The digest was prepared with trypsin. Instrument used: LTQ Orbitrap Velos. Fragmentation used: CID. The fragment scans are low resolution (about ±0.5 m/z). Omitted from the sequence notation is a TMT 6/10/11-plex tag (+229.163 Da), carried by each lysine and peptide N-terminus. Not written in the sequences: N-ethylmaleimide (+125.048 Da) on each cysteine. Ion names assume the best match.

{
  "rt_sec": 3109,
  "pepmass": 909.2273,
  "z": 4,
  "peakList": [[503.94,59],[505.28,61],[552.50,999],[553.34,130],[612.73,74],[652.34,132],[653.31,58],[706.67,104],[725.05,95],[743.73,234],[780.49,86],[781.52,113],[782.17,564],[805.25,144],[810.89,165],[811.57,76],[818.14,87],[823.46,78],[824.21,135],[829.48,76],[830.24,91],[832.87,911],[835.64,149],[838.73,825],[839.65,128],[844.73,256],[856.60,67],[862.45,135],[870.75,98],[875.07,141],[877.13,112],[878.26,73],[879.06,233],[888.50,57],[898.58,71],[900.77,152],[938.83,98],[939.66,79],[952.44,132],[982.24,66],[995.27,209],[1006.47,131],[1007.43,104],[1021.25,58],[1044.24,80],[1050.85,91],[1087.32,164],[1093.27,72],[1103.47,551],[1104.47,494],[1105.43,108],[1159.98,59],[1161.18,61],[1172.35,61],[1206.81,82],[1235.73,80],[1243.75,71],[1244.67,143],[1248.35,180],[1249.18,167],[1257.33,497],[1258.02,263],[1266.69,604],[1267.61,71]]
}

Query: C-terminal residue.
Lysine, K.

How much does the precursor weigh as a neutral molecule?
3632.880 Da, obtained as 4 × (m/z − 1.00728).

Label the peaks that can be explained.
503.94 is y6^2 | 505.28 is y2 | 552.50 is y7^2 | 652.34 is y3 | 653.31 is y3 isotope | 725.05 is b8^2 | 743.73 is b14^3 | 780.49 is y4 | 782.17 is b15^3 | 810.89 is b16^3 | 818.14 is b9^2 | 844.73 is b17^3 | 877.13 is b18^3 | 938.83 is b11^2 | 952.44 is b20^3 | 982.24 is b12^2 | 1006.47 is y6 | 1007.43 is y6 isotope | 1050.85 is b13^2 | 1103.47 is y7 | 1172.35 is b15^2 | 1206.81 is y18^2 or b16-H2O^2 | 1257.33 is b17-H2O^2

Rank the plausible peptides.
EITEKYPEWLQSHQDSTPPEQFEK (0.99)